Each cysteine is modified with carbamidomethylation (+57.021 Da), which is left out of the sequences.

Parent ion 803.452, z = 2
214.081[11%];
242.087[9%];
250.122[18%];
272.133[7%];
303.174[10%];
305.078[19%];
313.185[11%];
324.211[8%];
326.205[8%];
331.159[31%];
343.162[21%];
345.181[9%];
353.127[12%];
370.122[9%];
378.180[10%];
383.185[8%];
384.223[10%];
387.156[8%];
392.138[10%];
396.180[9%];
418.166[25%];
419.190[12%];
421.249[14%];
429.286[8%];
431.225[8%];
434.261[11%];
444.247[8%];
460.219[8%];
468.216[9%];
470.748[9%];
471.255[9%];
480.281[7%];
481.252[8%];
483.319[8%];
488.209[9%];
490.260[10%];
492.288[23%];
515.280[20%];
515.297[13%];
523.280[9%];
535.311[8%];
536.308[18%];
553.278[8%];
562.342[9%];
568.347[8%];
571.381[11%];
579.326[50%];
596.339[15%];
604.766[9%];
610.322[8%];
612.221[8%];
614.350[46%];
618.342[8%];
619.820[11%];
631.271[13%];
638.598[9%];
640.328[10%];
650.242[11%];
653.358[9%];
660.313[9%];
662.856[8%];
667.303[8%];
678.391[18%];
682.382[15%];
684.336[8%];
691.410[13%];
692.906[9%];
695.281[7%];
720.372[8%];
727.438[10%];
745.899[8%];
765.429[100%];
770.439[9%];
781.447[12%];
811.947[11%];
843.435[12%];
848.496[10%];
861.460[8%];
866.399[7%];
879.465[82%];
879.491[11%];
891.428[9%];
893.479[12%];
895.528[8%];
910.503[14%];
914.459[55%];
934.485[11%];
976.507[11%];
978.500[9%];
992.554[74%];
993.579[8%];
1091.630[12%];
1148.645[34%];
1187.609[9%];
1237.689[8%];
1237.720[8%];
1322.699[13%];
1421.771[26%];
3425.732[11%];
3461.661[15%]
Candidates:
- AIVSSGVLNSVSAFVR (99%)
Intensity explained: 42%
Protein: Probable mitochondrial import receptor subunit tom70 (tom70, O14217)
Protein's organism: Schizosaccharomyces pombe
Matched peaks: 765.429: y7; 879.465: y8; 992.554: y9; 579.326: y5; 614.350: b7; 1148.645: y11; 331.159: internal-VSSG; 1421.771: y14; 492.288: y4; 515.280: b6; 678.391: y6; 596.339: b7-18; 421.249: y3; 910.503: b10-18; 1322.699: y13; 1091.630: y10; 384.223: internal-GVLN; 727.438: b8; 618.342: y12^2; 861.460: y8-18; 431.225: y8-18^2

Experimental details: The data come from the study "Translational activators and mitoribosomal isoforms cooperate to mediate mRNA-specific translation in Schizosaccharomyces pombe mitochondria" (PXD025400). The sample derives from Schizosaccharomyces pombe 927. Conditions of this sample: material: mitochondria; extract: anti-cMyc immunoprecipitate. Protease for the digest: trypsin. Source instrument: timsTOF Pro.